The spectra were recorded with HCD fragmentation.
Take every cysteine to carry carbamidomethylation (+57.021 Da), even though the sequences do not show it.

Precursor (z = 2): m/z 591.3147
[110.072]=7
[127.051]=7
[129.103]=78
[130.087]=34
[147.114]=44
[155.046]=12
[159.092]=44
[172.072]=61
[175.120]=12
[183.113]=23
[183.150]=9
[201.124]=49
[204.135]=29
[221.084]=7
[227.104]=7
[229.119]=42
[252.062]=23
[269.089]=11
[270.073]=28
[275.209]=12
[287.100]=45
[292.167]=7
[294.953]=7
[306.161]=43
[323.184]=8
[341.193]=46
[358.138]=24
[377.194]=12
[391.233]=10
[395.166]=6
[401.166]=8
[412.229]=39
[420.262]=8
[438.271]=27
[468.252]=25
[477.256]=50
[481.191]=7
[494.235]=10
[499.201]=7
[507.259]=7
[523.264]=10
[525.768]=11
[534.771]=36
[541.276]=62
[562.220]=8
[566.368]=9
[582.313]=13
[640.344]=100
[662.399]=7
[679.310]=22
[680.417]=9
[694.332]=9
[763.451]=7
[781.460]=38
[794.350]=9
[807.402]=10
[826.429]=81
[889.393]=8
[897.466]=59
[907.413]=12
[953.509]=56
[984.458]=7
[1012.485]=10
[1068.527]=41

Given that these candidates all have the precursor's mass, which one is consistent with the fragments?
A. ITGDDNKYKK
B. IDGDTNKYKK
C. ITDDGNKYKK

Candidate B: IDGDTNKYKK.

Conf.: 99%
Marked peaks:
- y1 +K, 147.114
- y2 +K, 275.209
- y3 +Y, 438.271
- y4 +K, 566.368
- y5 +N, 680.417
- y6 +T, 781.460
- y6^2, 391.233
- y8 +GD, 953.509
- y8^2, 477.256
- y9 +D, 1068.527
- y9^2, 534.771
- b2 +ID, 229.119
- b4 +GD, 401.166
- b8, 907.413
- y1-H2O, 129.103
- y1-NH3, 130.087
- y3-H2O, 420.262
- y6-H2O, 763.451
- y8-H2O^2, 468.252
- y9-H2O^2, 525.768
- b8-H2O, 889.393
- a2, 201.124
- parent-H2O^2, 582.313
- int(TNKY), 507.259